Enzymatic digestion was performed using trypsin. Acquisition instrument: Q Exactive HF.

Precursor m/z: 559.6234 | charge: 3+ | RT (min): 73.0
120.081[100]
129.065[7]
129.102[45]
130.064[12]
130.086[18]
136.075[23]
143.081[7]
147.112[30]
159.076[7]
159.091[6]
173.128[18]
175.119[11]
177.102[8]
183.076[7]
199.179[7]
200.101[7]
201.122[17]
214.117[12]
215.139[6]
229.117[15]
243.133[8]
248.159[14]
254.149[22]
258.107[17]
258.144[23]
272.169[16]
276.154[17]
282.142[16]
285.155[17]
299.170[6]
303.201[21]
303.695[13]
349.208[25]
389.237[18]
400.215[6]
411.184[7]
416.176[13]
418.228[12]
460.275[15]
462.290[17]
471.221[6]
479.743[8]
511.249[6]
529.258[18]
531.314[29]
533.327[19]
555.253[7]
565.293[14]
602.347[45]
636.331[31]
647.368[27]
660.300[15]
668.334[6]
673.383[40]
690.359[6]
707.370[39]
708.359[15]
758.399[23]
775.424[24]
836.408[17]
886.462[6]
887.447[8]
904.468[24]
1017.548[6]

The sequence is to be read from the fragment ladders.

Precursor record: m/z 559.6234 | charge 3+ | neutral mass 1675.848 Da.

y fragments, read from the C-terminus, starting with one water and one proton (19.018):
y1 147.112: +128.094 = K
y2 248.159: +101.047 = T
y3 349.208: +101.049 = T
y4 462.290: +113.082 = L/I
y5 533.327: +71.037 = A
y6 647.368: +114.041 = N
y7 775.424: +128.056 = Q
y8 904.468: +129.044 = E
y9 1017.548: +113.080 = L/I
Taking the last y ion from MH+ leaves 659.31 = unidentified residues

b ions in order from the N-terminus, measured from a proton (1.007):
b2 201.122: +200.115 = a mass that would fit L/I + S, or T + V
b4 400.215: +199.093 = a mass that would fit A + Q
b5 529.258: +129.043 = E
b6 660.300: +131.042 = M

So far the sequence reads [200.115 Da][199.093 Da]EMLEQNALTTK, with masses in place of the unread parts. Mass does not tell L from I, so L stands for either.

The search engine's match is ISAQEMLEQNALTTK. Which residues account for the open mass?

200.115 = IS (calculated 200.116)
199.093 = AQ (calculated 199.096)
Whole peptide: calculated 1675.845 Da, measured 1675.848.

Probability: 99%
Peak identities: y1 147.11 | y2 248.16 | y3 349.21 | y4 462.29 | y5 533.33 | y6 647.37 | y7 775.42 | y8 904.47 | y9 1017.55 | b2 201.12 | b4 400.22 | b5 529.26 | b6 660.30 | y1-H2O 129.10 | y1-NH3 130.09 | y7-NH3 758.40 | y8-H2O 886.46 | y8-NH3 887.45 | b3-H2O 254.15 | b5-H2O 511.25 | a2 173.13 | NAL internal 299.17 | SAQE internal 416.18